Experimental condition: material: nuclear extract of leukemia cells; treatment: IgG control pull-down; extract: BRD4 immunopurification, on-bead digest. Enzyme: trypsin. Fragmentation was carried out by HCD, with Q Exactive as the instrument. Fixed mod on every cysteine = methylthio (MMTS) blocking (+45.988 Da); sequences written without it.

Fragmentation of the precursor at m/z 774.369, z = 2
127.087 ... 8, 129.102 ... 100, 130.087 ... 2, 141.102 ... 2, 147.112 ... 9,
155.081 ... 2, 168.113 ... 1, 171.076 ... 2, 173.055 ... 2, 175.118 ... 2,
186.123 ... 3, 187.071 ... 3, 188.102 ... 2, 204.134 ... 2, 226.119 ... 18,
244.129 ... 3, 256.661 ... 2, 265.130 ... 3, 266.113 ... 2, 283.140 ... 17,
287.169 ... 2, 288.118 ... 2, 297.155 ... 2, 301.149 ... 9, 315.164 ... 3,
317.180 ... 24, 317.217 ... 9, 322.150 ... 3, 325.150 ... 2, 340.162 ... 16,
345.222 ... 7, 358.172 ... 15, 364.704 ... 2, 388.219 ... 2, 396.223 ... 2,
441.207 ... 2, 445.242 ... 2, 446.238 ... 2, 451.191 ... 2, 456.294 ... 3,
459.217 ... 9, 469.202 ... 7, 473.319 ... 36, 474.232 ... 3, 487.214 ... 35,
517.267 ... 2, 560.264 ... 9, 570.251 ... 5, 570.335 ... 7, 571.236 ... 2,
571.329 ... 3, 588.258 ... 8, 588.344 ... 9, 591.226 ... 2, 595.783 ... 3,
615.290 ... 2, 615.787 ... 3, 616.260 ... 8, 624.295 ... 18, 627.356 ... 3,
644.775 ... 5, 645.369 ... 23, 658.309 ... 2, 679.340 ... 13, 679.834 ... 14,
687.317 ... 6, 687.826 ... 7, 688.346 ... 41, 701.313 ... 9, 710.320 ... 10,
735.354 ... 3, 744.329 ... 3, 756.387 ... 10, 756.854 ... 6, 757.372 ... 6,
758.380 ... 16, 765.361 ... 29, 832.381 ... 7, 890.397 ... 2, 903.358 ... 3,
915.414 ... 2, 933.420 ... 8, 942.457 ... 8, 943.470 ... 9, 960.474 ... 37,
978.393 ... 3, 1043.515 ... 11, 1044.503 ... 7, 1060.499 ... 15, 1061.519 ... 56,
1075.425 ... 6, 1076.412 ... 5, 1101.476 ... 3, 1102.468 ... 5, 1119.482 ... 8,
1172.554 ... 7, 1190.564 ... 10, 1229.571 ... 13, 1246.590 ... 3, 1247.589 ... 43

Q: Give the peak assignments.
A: y1 +K = 147.112, y3 +GI = 317.217, y4 +R = 473.319, y5 +D = 588.344, y6 +G = 645.369, y9 +GEQ(deam) = 960.474, y10 +T = 1061.519, y11 +E = 1190.564, y11^2 = 595.783, y12 +G = 1247.589, y12^2 = 624.295, y13^2 +K = 688.346, b2 +GD = 173.055, b3 +K = 301.149, b4 +G = 358.172, b5 +E = 487.214, b6 +T = 588.258, b9 +GEQ(deam) = 903.358, b11 +GD = 1075.425, b12^2 +R = 616.260, b13^2 +G = 644.775, b14^2 +I = 701.313, y1-H2O = 129.102, y1-NH3 = 130.087, y4-NH3 = 456.294, y5-H2O = 570.335, y6-H2O = 627.356, y7-H2O = 756.387, y7-NH3 = 757.372, y9-H2O = 942.457, y10-H2O = 1043.515, y10-NH3 = 1044.503, y11-H2O = 1172.554, y12-H2O = 1229.571, y12-H2O^2 = 615.290, y12-NH3^2 = 615.787, y13-H2O^2 = 679.340, y13-NH3^2 = 679.834, b3-H2O = 283.140, b4-H2O = 340.162, b5-H2O = 469.202, b6-H2O = 570.251, b6-NH3 = 571.236, a5 = 459.217, a6 = 560.264, precursor-H2O^2 = 765.361, int KG = 186.123, int GE = 187.071, int DK = 244.129, int GET = 288.118, int KGE-H2O = 297.155, int KGE = 315.164

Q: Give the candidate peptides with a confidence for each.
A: GDKGETGEQ(deam)GDRGIK
Confidence in the match: very high
Close rivals: none found

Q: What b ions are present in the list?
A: b2, b3, b4, b5, b6, b9, b11, b12, b13 and b14.

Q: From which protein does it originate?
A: Collagen alpha-1(I) chain (COL1A1, P02452), residues 1094 to 1108.

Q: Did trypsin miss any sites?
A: Number missed: 2, directly after K3 and R12.

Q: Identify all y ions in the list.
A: y1, y3, y4, y5, y6, y9, y10, y11, y12 and y13.